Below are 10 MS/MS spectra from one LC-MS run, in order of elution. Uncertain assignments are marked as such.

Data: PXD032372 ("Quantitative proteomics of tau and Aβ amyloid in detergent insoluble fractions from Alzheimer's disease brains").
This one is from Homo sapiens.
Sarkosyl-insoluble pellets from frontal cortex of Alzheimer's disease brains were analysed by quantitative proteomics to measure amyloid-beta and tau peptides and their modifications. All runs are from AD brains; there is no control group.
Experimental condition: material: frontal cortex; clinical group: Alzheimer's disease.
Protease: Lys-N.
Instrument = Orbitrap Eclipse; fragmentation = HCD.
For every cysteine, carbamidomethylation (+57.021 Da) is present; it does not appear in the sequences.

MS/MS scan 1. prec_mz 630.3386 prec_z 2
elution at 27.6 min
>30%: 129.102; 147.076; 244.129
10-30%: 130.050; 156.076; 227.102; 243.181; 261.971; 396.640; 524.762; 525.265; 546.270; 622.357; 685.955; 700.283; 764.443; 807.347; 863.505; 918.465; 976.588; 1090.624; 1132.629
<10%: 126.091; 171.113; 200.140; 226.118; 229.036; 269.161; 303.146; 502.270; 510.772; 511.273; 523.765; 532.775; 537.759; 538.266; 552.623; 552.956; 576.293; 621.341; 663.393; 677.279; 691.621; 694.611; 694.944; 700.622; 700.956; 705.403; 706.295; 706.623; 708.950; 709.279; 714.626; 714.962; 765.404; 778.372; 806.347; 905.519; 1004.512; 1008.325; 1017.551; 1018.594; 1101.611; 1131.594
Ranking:
#1 KNVSSLEAKFH: 90%
Species: Homo sapiens
Labelled peaks:
mz,ion
156.076,y1
226.118,b2-NH3
303.146,y2
502.270,y4
621.341,parent-H2O²⁺
918.465,y8
1017.551,y9
1131.594,y10

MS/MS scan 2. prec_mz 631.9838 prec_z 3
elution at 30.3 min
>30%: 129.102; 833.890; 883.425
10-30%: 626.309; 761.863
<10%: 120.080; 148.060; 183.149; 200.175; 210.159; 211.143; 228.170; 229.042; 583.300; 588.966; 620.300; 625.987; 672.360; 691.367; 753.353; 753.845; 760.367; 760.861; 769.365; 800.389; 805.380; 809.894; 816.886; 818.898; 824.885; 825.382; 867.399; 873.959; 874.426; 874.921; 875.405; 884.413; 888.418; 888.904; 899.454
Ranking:
#1 KVGSPSSRIDRTNFSNE: 90%
Species: Homo sapiens
Labelled peaks:
mz,ion
120.080,imm. F
148.060,y1
200.175,a2
210.159,b2-H2O
211.143,b2-NH3
228.170,b2
625.987,parent-H2O³⁺
626.309,y10²⁺
691.367,b13-NH3²⁺
753.353,y13-NH3²⁺
761.863,y13²⁺
805.380,y14²⁺
824.885,y15-H2O²⁺
825.382,y15-NH3²⁺
833.890,y15²⁺
867.399,y7
873.959,b16²⁺
874.426,y16-H2O²⁺
874.921,y16-NH3²⁺
883.425,y16²⁺

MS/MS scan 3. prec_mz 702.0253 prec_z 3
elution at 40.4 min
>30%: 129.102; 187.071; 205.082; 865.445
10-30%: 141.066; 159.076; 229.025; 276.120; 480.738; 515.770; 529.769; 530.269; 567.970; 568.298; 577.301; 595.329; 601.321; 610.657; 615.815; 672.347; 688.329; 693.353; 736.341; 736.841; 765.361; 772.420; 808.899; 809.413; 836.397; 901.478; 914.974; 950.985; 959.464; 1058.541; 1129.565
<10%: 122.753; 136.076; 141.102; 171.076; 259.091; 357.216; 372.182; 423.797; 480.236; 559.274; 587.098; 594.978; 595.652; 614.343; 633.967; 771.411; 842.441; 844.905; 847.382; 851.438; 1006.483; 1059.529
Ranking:
#1 KVEEKSEEVATKEELVADA: 99%
Species: Homo sapiens
Labelled peaks:
mz,ion
187.071,y2-H2O
205.082,y2
276.120,y3
357.216,b3
480.236,b8²⁺
480.738,b8²⁺ M+1
529.769,b9²⁺
530.269,b9²⁺ M+1
614.343,b5
615.815,b11²⁺
693.353,y13-H2O²⁺
808.899,b14²⁺
865.445,b15²⁺
914.974,b16²⁺
959.464,b8
1058.541,b9
1129.565,b10

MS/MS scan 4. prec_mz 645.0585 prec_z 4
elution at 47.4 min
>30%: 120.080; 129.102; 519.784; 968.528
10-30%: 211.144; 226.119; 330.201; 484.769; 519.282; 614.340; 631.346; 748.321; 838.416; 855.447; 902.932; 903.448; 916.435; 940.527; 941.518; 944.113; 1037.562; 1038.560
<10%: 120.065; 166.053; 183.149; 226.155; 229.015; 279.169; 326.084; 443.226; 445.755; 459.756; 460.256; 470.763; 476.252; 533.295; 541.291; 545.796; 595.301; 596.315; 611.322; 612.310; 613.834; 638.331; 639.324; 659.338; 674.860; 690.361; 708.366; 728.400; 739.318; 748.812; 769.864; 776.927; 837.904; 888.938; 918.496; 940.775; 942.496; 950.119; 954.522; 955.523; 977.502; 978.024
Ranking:
#1 KRLNDNGGLPPVSVDTEESHDSNP: 60%
Labelled peaks:
mz,ion
476.252,b9-NH3²⁺
484.769,b9²⁺
533.295,b10²⁺
631.346,b12²⁺
674.860,b13²⁺
748.321,y14-NH3²⁺
838.416,b8-NH3
855.447,b8
940.527,a9
968.528,b9

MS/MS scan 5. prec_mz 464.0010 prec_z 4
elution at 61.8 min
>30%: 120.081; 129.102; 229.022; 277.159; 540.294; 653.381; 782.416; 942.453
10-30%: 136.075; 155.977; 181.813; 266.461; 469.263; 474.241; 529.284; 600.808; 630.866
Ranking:
#1 KRGLDVNKCEIARFF: 90%
Species: Homo sapiens
Labelled peaks:
mz,ion
120.081,imm. F
277.159,b5-NH3²⁺
469.263,y3
540.294,y4
600.808,b10²⁺
653.381,y5
782.416,y6
942.453,y7

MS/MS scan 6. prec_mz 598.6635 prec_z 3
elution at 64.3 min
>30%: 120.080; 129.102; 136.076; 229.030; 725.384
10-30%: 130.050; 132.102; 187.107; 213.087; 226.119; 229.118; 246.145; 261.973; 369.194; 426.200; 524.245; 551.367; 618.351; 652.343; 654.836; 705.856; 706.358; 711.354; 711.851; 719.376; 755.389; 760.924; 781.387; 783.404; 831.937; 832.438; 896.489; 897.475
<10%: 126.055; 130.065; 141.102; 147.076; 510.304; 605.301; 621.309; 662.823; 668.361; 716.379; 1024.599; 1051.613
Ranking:
#1 KGPQVSGELKGPGVDVNL: 90%
Species: Homo sapiens
Labelled peaks:
mz,ion
132.102,y1
229.118,y2-NH3
246.145,y2
510.304,b5
618.351,b13²⁺
716.379,b15-H2O²⁺
725.384,b15²⁺
783.404,b8
831.937,b17²⁺
832.438,b17²⁺ M+1
896.489,b9

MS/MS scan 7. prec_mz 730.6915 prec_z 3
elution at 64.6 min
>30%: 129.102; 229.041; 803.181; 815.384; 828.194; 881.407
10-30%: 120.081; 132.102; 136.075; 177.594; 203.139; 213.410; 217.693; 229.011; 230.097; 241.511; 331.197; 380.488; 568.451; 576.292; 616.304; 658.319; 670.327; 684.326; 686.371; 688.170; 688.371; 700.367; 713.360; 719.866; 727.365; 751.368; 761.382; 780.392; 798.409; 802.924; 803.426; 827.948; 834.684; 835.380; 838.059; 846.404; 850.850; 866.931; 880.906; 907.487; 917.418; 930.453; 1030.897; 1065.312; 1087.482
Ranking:
#1 KPQREGGGNNLYGEEMVQAL: 90%
Species: Homo sapiens
Labelled peaks:
mz,ion
132.102,y1
136.075,imm. Y
203.139,y2
331.197,y3
815.384,b15²⁺
880.906,b16²⁺
881.407,b16²⁺ M+1

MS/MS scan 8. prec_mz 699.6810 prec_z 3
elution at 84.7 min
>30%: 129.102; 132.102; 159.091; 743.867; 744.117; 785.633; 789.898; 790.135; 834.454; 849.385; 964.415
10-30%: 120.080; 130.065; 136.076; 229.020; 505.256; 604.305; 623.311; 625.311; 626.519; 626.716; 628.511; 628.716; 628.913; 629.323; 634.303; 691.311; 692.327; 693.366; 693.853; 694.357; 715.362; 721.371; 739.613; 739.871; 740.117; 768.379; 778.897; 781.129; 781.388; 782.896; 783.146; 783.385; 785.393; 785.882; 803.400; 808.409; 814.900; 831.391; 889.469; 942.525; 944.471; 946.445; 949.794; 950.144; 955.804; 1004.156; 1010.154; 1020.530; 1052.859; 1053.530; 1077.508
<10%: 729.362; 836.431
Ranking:
#1 KVQAMYIWIDGTGEGLRC: 90%
Species: Homo sapiens
Labelled peaks:
mz,ion
136.076,imm. Y
159.091,imm. W
505.256,y4
634.303,y5
691.311,y6
721.371,b6
831.391,y8-H2O
834.454,b7
849.385,y8
964.415,y9
1020.530,b8
1077.508,y10

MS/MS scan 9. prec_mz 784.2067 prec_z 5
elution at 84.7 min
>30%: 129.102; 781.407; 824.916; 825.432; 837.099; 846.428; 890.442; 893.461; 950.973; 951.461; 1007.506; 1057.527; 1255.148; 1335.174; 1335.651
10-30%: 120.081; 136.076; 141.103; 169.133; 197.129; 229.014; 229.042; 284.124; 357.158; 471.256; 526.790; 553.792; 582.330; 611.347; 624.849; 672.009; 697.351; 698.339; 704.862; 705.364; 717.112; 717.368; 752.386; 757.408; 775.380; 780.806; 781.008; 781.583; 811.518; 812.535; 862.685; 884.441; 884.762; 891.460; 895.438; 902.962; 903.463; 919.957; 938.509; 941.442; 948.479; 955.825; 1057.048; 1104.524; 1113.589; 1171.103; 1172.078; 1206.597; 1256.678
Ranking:
#1 KLGGDPEKINPVCPADLVIDHSIQVDFNRRADSLQ: 90%
Species: Homo sapiens
Labelled peaks:
mz,ion
120.081,imm. F
141.103,b3-H2O²⁺
169.133,PV-CO internal
197.129,PV internal
284.124,PAD internal
357.158,PVC internal
471.256,b5
526.790,b10²⁺
553.792,y9²⁺
624.849,b12²⁺
672.009,y17³⁺
697.351,b7
704.862,b13²⁺
705.364,b13²⁺ M+1
780.806,parent-NH3⁵⁺
781.008,parent-NH3⁵⁺ M+1
781.407,y13²⁺
824.916,y14²⁺
825.432,b8
837.099,y22³⁺
846.428,b16²⁺
884.441,y15-H2O²⁺
890.442,y23³⁺
893.461,y15²⁺
902.962,b17²⁺
903.463,b17²⁺ M+1
950.973,y16²⁺
955.825,y25³⁺
1007.506,y17²⁺
1057.048,y18²⁺
1113.589,y19²⁺
1171.103,y20²⁺
1206.597,y21²⁺
1255.148,y22²⁺
1335.174,y23²⁺

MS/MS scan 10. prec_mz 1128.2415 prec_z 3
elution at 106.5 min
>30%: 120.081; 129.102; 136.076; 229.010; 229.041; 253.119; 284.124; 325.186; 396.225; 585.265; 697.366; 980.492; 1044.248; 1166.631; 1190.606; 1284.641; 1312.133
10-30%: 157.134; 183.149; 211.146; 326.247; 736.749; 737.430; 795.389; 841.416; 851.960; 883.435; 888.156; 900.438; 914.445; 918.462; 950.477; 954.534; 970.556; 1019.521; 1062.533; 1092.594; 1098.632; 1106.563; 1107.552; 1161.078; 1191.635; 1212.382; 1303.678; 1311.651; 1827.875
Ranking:
#1 KSQGEKEMYTLGITNFPIPGEPGFPLNAIYA: 60%
Labelled peaks:
mz,ion
120.081,imm. F
136.076,imm. Y
253.119,y2
284.124,PGE internal
325.186,PLN internal
396.225,PLNA internal
585.265,PGEPGF internal
914.445,b16²⁺
1019.521,b18²⁺
1161.078,b21²⁺
1311.651,b24²⁺
1827.875,b16